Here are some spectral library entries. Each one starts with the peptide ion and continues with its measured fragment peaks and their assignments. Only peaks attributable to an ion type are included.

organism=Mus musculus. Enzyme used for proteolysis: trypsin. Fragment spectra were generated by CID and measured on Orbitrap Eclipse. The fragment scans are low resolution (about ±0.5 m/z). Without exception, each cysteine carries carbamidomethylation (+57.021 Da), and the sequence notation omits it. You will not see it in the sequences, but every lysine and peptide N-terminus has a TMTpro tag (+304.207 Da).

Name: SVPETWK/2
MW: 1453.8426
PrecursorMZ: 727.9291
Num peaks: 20
364.2 20 a(1)+
392.3 211 b(1)+
451.3 140 y(1)+
463.3 86 a(2)+
473.4 107 b(2)-H2O+
491.4 371 b(2)+
492.5 15 b(2)+ M+1
637.4 69 y(2)+
717.5 79 b(4)+
718.8 124 precursor-H2O++
738.4 73 y(3)+
818.5 67 b(5)+
867.5 27 y(4)+
946.5 23 y(5)-H2O+
964.5 999 y(5)+
965.6 78 y(5)+ M+1
976.6 21 a(6)+
986.6 30 b(6)-H2O+
1004.5 103 b(6)+
1063.5 109 y(6)+
Est. probability: 99%

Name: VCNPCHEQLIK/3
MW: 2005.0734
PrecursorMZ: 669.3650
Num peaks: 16
404.3 119 b(1)+
451.3 746 y(1)+
536.6 518 y(6)++ or b(6)++
564.4 859 y(2)+
592.3 97 b(7)-H2O++
601.4 892 b(7)++
677.4 229 y(3)+
678.3 334 b(3)+
721.9 999 y(9)++ or b(9)++
778.7 655 b(10)++
787.5 87 y(4)-H2O+
788.5 130 y(4)-NH3+
805.6 449 y(4)+
934.6 454 y(5)+
935.5 473 b(5)+
1072.4 104 b(6)+
Est. probability: 99%

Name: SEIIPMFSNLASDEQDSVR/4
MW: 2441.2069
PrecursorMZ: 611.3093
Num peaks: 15
374.4 157 b(4)++
468.3 89 y(8)++
476.3 43 y(4)+
521.2 75 b(2)+
560.2 241 y(10)++
604.4 41 y(5)+
634.5 304 b(3)+
719.1 83 b(10)++
733.3 24 y(6)+
734.4 36 y(13)++
747.5 393 b(4)+
839.4 81 y(15)-H2O++
848.5 999 y(7)+ or y(15)++
935.4 106 y(8)+
1006.5 23 y(9)+
Est. probability: 99%

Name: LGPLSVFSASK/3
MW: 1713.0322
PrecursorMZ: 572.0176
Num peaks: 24
377.8 171 b(5)-H2O++
386.9 70 b(5)++
413.3 140 y(5)-H2O++
418.3 46 b(1)+
422.3 109 y(5)++
427.3 615 b(6)-H2O++
436.3 343 b(6)++
451.4 869 y(1)+
509.8 342 b(7)++
515.5 50 y(7)++
538.5 999 y(2)+
544.4 321 a(3)+
553.5 408 b(8)++
580.0 424 b(9)-H2O++
588.9 196 b(9)++
609.5 191 y(3)+
632.5 947 b(10)++
685.5 77 b(4)+
696.5 188 y(4)+
754.6 152 b(5)-H2O+
772.6 101 b(5)+
843.5 92 y(5)+
871.5 330 b(6)+
1018.7 53 b(7)+
Est. probability: 99%